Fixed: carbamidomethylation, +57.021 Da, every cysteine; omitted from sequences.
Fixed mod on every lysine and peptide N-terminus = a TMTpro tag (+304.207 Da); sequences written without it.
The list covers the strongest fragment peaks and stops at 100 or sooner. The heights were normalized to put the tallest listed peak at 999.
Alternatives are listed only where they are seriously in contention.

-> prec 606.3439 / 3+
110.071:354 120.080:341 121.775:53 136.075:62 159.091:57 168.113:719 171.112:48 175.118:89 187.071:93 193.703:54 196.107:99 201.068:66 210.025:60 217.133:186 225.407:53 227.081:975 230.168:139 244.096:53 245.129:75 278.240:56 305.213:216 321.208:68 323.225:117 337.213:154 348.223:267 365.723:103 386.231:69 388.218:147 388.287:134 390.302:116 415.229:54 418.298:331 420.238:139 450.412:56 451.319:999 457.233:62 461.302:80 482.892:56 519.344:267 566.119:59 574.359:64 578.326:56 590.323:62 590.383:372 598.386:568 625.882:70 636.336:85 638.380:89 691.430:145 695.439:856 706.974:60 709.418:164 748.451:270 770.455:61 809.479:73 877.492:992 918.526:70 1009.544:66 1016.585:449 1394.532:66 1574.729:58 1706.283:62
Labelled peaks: imm. F (120.080); int GE (187.071); int PF-CO (217.133); int PF (245.129); cleaved tag (305.213); y3++ (348.223); a1+ (390.302); b1+ (418.298); y1+ (451.319); b2+ (519.344); b3+ (590.383); y2+ (598.386); b4+ (691.430); y3+ (695.439); b5+ (748.451); y4+ (809.479); b6+ (877.492)
Interpretation: ITATGEMNPFK
Estimated probability: 99%
Next best: none
Elemental formula: C69[13C]14H135N15[15N]4O23S
Calculated monoisotopic mass: 1816.0050 Da
Share of listed intensity explained: 52%
Backbone bonds with an ion: 10 of 10
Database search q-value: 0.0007
Measured neutral mass: 1816.010 Da
Residues the ladder does not order: none

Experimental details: The proteins were cleaved with trypsin. Instrument: Orbitrap Exploris 480. Fragments with a clear isotope pattern were recalculated as singly charged ions.